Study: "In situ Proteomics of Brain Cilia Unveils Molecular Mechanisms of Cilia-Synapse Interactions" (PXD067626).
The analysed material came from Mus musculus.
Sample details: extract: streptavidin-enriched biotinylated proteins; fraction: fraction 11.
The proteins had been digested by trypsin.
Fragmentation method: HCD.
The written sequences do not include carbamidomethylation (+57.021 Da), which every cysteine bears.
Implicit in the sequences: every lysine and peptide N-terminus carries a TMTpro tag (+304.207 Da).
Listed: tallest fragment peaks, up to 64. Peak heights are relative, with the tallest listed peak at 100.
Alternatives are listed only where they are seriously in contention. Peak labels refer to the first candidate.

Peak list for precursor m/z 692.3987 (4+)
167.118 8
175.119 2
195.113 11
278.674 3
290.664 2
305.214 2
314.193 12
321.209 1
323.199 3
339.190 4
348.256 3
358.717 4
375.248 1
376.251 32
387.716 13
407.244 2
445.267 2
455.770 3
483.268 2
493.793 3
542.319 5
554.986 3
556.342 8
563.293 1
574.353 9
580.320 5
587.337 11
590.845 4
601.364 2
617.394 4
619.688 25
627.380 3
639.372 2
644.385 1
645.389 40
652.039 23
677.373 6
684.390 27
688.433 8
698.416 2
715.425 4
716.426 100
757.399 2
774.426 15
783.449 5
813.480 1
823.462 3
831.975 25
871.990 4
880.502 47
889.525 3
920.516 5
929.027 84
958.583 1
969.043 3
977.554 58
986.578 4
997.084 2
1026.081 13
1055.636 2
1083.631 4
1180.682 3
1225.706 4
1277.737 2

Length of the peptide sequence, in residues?
Number of residues: 25.

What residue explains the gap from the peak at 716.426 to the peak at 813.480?
The gap equals 97.054 and corresponds to proline (P), which has a residue mass of 97.053.

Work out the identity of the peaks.
167.118 [PP-CO internal] | 175.119 [y1] | 195.113 [PP internal] | 290.664 [y5^2] | 305.214 [intact tag] | 339.190 [y6^2] | 348.256 [a1] | 376.251 [b1] | 387.716 [y7^2] | 483.268 [y4] | 554.986 [y16^3] | 556.342 [b3-H2O] | 563.293 [y5-NH3] | 574.353 [b3] | 580.320 [y5] | 587.337 [y17^3] | 617.394 [a4] | 619.688 [y18^3] | 627.380 [b4-H2O] | 645.389 [b4] | 652.039 [y19^3] | 677.373 [y6] | 684.390 [y20^3] | 688.433 [a5] | 698.416 [b5-H2O] | 716.426 [b5] | 757.399 [y7-NH3] | 774.426 [y7] | 783.449 [y15^2] | 813.480 [b6] | 823.462 [y16-NH3^2] | 831.975 [y16^2] | 871.990 [y17-NH3^2] | 880.502 [y17^2] | 920.516 [y18-NH3^2] | 929.027 [y18^2] | 969.043 [y19-NH3^2] | 977.554 [y19^2] | 997.084 [b18^2] | 1026.081 [y20^2] | 1225.706 [y12]

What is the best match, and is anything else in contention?
APTAAPPPPPPSRPGVVVPPPPPNR, 99%

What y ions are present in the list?
y1, y4, y5, y6, y7, y12, y15, y16, y17, y18, y19 and y20.

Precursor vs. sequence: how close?
theoretical_mz=692.3989; error=-0.3 ppm.

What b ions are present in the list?
b1, b3, b4, b5, b6 and b18.